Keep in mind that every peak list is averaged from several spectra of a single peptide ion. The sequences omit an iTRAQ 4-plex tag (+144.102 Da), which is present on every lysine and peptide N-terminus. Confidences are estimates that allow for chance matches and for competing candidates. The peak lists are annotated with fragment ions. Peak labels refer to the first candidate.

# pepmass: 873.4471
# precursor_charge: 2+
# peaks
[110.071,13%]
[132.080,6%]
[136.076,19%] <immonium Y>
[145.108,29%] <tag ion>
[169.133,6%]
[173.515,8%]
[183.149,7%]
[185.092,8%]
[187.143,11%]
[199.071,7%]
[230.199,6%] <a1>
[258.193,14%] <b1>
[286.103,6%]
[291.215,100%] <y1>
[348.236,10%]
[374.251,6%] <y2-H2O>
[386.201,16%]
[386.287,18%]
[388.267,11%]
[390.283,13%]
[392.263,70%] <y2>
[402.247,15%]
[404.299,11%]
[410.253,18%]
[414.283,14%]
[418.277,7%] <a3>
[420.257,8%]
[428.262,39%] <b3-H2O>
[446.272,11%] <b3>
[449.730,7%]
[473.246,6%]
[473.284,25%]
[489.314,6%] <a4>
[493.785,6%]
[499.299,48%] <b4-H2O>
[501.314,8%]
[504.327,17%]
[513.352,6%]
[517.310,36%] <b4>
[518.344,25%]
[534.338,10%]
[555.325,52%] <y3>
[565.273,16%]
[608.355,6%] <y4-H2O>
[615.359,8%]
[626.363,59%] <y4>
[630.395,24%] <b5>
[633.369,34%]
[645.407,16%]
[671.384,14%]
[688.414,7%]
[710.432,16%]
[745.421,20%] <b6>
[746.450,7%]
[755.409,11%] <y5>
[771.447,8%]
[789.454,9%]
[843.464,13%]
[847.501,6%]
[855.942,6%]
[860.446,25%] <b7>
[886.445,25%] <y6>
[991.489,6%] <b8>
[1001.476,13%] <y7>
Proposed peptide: ISTAIDDMEAYTK
Est. probability: 99%
Not ruled out: -
Modified residues: only the fixed ones
Monoisotopic mass: 1744.8797 Da

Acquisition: Sample: Plasmodium falciparum. Precursors were fragmented using HCD.